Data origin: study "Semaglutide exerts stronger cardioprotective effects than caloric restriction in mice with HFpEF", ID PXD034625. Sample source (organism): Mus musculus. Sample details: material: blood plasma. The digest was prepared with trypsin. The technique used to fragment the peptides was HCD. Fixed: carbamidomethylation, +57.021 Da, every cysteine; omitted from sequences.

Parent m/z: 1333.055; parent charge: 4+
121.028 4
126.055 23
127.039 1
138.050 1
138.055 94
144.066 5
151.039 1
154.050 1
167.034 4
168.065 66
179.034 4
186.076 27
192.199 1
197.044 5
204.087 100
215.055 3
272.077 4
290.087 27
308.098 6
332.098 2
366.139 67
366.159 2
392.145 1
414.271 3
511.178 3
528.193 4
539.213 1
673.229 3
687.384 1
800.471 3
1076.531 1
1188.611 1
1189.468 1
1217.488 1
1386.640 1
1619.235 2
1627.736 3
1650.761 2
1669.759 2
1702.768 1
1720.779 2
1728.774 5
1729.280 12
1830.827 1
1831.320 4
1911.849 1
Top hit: no reliable match
Neutral mass: 5328.191 Da